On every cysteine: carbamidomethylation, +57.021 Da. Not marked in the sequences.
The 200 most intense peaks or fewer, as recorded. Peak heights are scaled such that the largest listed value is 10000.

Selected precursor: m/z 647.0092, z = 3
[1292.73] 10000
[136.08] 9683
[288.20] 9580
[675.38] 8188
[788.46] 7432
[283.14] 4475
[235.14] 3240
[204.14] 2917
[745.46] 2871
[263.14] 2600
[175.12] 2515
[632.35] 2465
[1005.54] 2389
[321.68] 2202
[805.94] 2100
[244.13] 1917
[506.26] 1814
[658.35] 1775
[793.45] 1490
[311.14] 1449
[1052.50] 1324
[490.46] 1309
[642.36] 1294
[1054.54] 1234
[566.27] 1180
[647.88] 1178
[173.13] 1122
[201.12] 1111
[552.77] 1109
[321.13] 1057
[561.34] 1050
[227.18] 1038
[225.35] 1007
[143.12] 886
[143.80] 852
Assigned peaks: 204.14 y_2, 561.34 y_5, 675.38 y_6, 788.46 y_7, 263.14 b_2, 506.26 b_5, 1052.50 b_11, 658.35 y_6-NH3, 235.14 a_2, 173.13 int(LS-CO), 201.12 int(LS), 244.13 int(SGV), 136.08 Imm-Y
Likeliest peptide: VYSGVLSSGDSVLNSVK[Carbamyl]GK
Estimated probability: 0.40
Observed mass: 1938.006 Da

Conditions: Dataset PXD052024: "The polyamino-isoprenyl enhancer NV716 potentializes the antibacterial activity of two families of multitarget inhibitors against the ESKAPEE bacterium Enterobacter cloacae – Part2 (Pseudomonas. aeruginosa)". Organism: Pseudomonas aeruginosa BWHPSA046. Experimental condition: strain: PAO1; material: total cell lysate; extract: streptavidin enrichment of desthiobiotin-clicked proteins. Digestion: trypsin. The mass spectrometer was Q Exactive Plus. Note that fragments of known charge are reported as if singly charged.